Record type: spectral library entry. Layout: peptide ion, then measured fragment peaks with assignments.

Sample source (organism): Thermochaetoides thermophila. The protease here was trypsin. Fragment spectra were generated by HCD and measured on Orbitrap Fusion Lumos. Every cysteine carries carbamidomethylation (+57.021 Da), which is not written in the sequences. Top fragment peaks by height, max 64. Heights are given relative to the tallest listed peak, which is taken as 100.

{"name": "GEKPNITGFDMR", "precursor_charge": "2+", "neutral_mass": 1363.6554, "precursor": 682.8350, "peak_mz": [185.092, 197.128, 199.108, 212.103, 215.139, 218.150, 226.118, 226.155, 227.103, 240.134, 243.134, 248.070, 274.119, 297.155, 305.181, 306.159, 313.187, 319.107, 325.187, 359.697, 472.765, 525.755, 533.299, 539.262, 539.764, 556.344, 574.278, 580.343, 583.280, 589.802, 620.343, 621.343, 625.275, 631.806, 665.316, 667.378, 673.328, 673.828, 699.344, 726.323, 736.396, 737.402, 745.351, 748.400, 827.406, 828.413, 839.404, 847.469, 851.388, 852.408, 853.410, 873.446, 880.523, 881.430, 898.439, 944.520, 953.448, 1033.479, 1050.500, 1059.502, 1078.518, 1101.516, 1122.501, 1165.550], "int": [4, 4, 4, 6, 3, 2, 2, 5, 2, 5, 3, 2, 3, 4, 2, 36, 2, 2, 7, 2, 2, 4, 2, 4, 5, 2, 2, 4, 4, 12, 2, 3, 7, 3, 3, 5, 3, 7, 2, 17, 2, 3, 3, 4, 2, 2, 7, 2, 2, 2, 3, 2, 8, 3, 3, 11, 9, 3, 100, 7, 5, 3, 3, 3], "annotation": ["", "int IT-H2O", "", "int PN", "int IT", "", "", "int KP", "", "", "", "", "", "b3-H2O", "", "y2", "", "", "int PNI", "", "", "y9++", "", "", "", "", "", "", "", "y10++", "", "", "y5", "", "", "", "", "p-H2O++", "", "y6", "", "", "", "", "", "", "y7", "", "", "", "", "", "", "", "", "", "y8", "y9-NH3", "y9", "b10", "", "", "", ""]}
How sure: 99%

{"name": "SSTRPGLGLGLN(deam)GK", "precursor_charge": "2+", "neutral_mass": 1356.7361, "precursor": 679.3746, "peak_mz": [191.118, 201.085, 204.134, 214.649, 245.732, 319.161, 364.211, 432.219, 489.267, 556.063, 575.401, 594.109, 602.349, 651.454, 670.368, 756.393, 828.849, 841.489, 869.483, 926.513, 1011.585, 1011.702, 1039.582, 1115.563, 1154.611, 1211.635], "int": [14, 12, 90, 11, 11, 39, 13, 29, 31, 15, 15, 15, 13, 22, 50, 21, 12, 19, 18, 52, 49, 18, 36, 17, 100, 38], "annotation": ["", "", "y2", "", "", "y3", "", "b4", "y5", "", "", "", "y6", "", "p-H2O++", "b8", "", "a9", "b9", "b10", "a11", "", "b11", "", "b12", "b13"]}
How sure: 99%

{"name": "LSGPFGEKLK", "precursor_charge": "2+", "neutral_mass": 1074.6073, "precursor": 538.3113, "peak_mz": [183.112, 183.149, 185.056, 186.087, 201.123, 204.134, 207.113, 212.103, 217.133, 229.118, 240.134, 242.186, 258.144, 260.197, 299.062, 301.059, 302.150, 322.155, 361.187, 388.292, 400.737, 409.742, 417.036, 428.252, 429.248, 438.253, 472.763, 474.270, 477.757, 481.769, 486.762, 488.213, 505.106, 511.786, 517.335, 520.792, 529.306, 557.234, 559.288, 574.356, 575.248, 575.316, 616.309, 620.291, 634.323, 652.415, 703.344, 703.413, 711.379, 721.424, 729.393, 766.408, 816.425, 818.477, 862.430, 875.499, 911.498, 927.492, 929.509, 944.515, 962.530, 966.526, 972.512, 1037.564], "int": [5, 4, 4, 4, 26, 5, 4, 4, 8, 3, 17, 3, 4, 9, 14, 11, 5, 4, 3, 11, 8, 63, 9, 5, 6, 100, 5, 4, 4, 70, 5, 4, 4, 3, 6, 11, 10, 4, 4, 45, 3, 4, 7, 4, 3, 9, 3, 3, 4, 43, 14, 3, 12, 35, 4, 81, 4, 6, 8, 4, 77, 4, 6, 4], "annotation": ["b2-H2O", "", "", "", "b2", "", "", "", "", "", "b3-H2O", "y2-H2O", "b3", "y2", "", "", "int GPF", "", "", "y3", "y7-H2O++", "y7++", "", "int GEKL", "y8-H2O++", "y8++", "y9-H2O++", "", "", "y9++", "", "", "", "", "y4", "", "p-H2O++", "", "b6", "y5", "", "", "", "", "", "", "", "y6-H2O", "", "y6", "", "", "b8", "y7", "", "y8", "b9-H2O", "", "b9", "y9-H2O", "y9", "", "", ""]}
How sure: 99%